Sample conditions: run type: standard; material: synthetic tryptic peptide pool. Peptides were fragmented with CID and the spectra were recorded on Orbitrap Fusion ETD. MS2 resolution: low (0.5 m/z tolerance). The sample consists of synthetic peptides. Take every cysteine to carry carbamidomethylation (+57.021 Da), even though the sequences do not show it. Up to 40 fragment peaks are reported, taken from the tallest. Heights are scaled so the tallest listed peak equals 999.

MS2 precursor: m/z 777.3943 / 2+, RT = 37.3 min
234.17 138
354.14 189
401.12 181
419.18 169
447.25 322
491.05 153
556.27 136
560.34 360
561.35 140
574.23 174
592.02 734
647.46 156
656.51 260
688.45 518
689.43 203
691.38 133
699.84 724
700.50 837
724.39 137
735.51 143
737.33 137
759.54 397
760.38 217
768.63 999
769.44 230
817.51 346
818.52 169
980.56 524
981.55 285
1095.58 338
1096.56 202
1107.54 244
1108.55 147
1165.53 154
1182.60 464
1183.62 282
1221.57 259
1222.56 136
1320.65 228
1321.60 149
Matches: {"(ac)-LSESDYEKLNVSK": "probable, 90%"}
Mods: acetylation on the N-terminus
Elemental formula: C67H108N16O26
Theoretical neutral mass: 1552.7621 Da
Mass error: +7.7 ppm
Share of listed intensity explained: 79%
Cleavages seen: 11 of 12
Residues whose order the peaks leave open: S12-K13
What each peak is:
- 768.63: prec-H2O++
- 592.02: y10++
- 699.84: y12++
- 980.56: y8
- 688.45: y6
- 1182.60: y10
- 560.34: y5
- 817.51: y7
- 1095.58: y9
- 447.25: y4
- 981.55: y8 iso1
- 1183.62: y10 iso1
- 656.51: y11++
- 1221.57: b10
- 1107.54: b9
- 1320.65: b11
- 689.43: y6 iso1
- 1096.56: y9 iso1
- 354.14: b3-H2O
- 574.23: b5
- 818.52: y7 iso1
- 647.46: y11-H2O++
- 1165.53: y10-NH3
- 491.05: y8++
- 1321.60: b11 iso1
- 1108.55: b9 iso1
- 561.35: y5 iso1
- 234.17: y2
- 737.33: b6
- 1222.56: b10 iso1
- 556.27: b5-H2O